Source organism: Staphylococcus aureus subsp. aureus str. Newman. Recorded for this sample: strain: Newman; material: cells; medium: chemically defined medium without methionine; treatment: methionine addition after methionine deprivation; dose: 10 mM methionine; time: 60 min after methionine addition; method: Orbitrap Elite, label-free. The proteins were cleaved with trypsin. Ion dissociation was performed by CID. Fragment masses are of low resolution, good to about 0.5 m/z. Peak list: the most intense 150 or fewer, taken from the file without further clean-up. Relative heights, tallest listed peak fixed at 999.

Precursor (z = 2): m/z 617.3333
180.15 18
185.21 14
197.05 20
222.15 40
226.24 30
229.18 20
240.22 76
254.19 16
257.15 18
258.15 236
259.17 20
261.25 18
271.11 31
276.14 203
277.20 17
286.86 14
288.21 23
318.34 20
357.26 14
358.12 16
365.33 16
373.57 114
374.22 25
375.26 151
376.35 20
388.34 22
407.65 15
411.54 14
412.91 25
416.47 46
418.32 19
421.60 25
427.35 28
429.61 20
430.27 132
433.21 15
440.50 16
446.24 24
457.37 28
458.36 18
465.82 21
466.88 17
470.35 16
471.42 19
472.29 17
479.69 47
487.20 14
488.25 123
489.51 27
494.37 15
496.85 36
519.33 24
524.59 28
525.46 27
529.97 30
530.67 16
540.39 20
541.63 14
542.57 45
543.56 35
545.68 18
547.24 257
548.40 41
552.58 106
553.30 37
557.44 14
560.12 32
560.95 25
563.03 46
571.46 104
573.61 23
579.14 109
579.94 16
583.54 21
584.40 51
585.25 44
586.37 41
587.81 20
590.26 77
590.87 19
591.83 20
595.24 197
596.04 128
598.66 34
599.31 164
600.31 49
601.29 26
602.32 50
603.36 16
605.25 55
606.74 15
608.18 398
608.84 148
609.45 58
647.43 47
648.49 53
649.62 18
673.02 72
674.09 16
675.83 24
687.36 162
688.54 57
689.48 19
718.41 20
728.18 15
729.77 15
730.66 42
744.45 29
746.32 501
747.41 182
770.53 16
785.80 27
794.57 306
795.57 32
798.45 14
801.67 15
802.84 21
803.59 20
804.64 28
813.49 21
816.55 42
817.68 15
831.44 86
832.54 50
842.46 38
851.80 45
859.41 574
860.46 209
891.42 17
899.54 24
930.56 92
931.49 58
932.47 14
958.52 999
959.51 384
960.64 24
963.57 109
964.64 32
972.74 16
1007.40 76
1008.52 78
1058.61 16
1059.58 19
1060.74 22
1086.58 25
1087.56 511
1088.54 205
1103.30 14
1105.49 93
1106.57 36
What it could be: {"[Carbamidomethyl]-GRFEAQLVEK": "favoured, 80%"}
Annotated peaks: 258.15 -> y2-H2O | 271.11 -> b2 | 276.14 -> y2 | 375.26 -> y3 | 376.35 -> y3 isotope | 430.27 -> b7²⁺ | 488.25 -> y4 | 519.33 -> a4 | 547.24 -> b4 | 548.40 -> b4 isotope | 599.31 -> y5-NH3 | 608.18 -> precursor-H2O²⁺ | 687.36 -> y6 | 688.54 -> y6 isotope | 746.32 -> b6 | 747.41 -> b6 isotope | 831.44 -> a7 | 842.46 -> b7-NH3 | 859.41 -> b7 | 860.46 -> b7 isotope | 958.52 -> b8 | 959.51 -> b8 isotope | 963.57 -> y8 | 964.64 -> y8 isotope | 1087.56 -> b9 | 1088.54 -> b9 isotope